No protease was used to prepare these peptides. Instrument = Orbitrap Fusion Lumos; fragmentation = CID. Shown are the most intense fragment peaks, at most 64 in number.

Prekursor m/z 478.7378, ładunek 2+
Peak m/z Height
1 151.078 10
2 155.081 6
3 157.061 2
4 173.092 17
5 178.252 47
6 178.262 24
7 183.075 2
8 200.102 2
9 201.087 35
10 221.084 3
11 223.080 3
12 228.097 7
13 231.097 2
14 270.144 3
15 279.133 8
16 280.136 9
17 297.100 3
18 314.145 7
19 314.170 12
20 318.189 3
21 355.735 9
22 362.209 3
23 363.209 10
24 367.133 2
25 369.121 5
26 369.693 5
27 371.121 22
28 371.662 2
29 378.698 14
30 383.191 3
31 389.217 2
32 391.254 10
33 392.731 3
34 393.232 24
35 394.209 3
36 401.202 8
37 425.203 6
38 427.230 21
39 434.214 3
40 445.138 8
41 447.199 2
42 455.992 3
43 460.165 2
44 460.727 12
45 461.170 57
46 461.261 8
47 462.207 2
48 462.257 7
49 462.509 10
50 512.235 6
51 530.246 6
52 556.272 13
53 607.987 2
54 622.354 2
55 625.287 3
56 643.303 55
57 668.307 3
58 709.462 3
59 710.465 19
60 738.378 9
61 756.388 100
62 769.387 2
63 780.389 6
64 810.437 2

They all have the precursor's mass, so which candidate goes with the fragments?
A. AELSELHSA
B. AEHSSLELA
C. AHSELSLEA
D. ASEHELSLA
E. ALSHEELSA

A, peptide AELSELHSA.

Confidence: 99%
Labelled peaks:
- y7, 756.39
- y6, 643.30
- b2, 201.09
- y4, 427.23
- a2, 173.09
- y7²⁺, 378.70
- y5, 556.27
- b3, 314.17
- y7-H2O, 738.38
- b4, 401.20
- y3, 314.15
- b5, 530.25
- b7, 780.39
- b5-H2O, 512.24
- y7-H2O²⁺, 369.69
- b8²⁺, 434.21
- b4-H2O, 383.19
- y6-H2O, 625.29
- b2-H2O, 183.08